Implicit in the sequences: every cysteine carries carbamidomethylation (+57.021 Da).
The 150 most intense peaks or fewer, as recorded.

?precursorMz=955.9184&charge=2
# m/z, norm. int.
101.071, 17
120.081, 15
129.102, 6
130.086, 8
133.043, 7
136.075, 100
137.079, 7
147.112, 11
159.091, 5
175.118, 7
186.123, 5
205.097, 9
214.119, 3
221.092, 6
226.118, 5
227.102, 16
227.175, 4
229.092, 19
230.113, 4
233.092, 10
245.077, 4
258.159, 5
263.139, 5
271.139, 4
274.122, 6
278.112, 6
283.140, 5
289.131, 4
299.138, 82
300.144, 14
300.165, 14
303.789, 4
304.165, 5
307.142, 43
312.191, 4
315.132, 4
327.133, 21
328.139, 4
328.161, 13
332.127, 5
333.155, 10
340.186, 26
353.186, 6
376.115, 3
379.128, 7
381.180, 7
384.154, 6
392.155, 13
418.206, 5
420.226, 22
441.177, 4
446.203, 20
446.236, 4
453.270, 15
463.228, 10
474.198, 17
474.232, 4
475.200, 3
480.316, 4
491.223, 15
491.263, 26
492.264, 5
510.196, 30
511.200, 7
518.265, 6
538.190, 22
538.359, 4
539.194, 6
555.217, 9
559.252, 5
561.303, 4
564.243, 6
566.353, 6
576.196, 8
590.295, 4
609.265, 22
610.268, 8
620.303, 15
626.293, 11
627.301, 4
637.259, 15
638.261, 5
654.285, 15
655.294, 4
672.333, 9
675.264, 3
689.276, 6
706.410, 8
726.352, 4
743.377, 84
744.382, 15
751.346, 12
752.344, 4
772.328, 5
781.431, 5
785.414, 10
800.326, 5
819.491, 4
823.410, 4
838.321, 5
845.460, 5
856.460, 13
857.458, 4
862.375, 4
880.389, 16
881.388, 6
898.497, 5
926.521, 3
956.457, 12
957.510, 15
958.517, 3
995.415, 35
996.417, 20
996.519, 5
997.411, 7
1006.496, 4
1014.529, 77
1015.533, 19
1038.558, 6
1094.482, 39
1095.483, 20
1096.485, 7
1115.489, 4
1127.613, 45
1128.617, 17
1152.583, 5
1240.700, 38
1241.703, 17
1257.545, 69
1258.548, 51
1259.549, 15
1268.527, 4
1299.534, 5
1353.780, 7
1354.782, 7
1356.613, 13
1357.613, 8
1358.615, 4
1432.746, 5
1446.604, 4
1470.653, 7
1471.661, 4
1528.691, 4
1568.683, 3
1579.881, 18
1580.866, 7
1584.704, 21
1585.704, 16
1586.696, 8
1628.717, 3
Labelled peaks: y1-H2O at 129.102; y1-NH3 at 130.086; imm C(cam) at 133.043; imm Y at 136.075; imm Y isotope at 137.079; y1 at 147.112; int NV-CO at 186.123; int NV at 214.119; int YG at 221.092; int GGN at 229.092; int DE at 245.077; int VY at 263.139; int GNV at 271.139; int LC at 274.122; int YGG at 278.112; y2-H2O at 289.131; a2 at 299.138; a2 isotope at 300.144; y2 at 307.142; b2 at 327.133; b2 isotope at 328.139; int GGNV at 328.161; int MEA at 332.127; int DEM at 376.115; b3 at 384.154; int YGGN at 392.155; y3 at 420.226; b4 at 441.177; int EALC at 474.198; y4-NH3 at 474.232; int EALC isotope at 475.200; y4 at 491.263; y4 isotope at 492.264; b5-NH3 at 538.190; b5-NH3 isotope at 539.194; b5 at 555.217; y5 at 620.303; a6 at 626.293; a6 isotope at 627.301; b6-NH3 at 637.259; b6-NH3 isotope at 638.261; b6 at 654.285; b6 isotope at 655.294; y6 at 751.346; y6 isotope at 752.344; b7-NH3 at 800.326; y7-H2O at 862.375; y7 at 880.389; y7 isotope at 881.388; y8 at 995.415; y8 isotope at 996.417; y9 at 1094.482; y9 isotope at 1095.483; y9 2nd isotope at 1096.485; y10 at 1257.545; y10 isotope at 1258.548; y10 2nd isotope at 1259.549; y11 at 1356.613; y11 isotope at 1357.613; y11 2nd isotope at 1358.615; y12 at 1470.653; y12 isotope at 1471.661; y14 at 1584.704; y14 isotope at 1585.704; y14 2nd isotope at 1586.696
Candidate sequences: {"YYGGNVYVDEMEALCK": 0.99}
Molecular formula: C84H123N19O28S2
Mass error: -0.2 ppm

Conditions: The analysed material came from Actinia fragacea. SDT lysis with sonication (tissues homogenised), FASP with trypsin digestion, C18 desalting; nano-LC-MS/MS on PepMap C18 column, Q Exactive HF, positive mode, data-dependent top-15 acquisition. Recorded for this sample: material: nematocysts; extract: SDT buffer protein extract, trypsin digest. The proteins underwent trypsin digestion. Spectrometer: Q Exactive HF.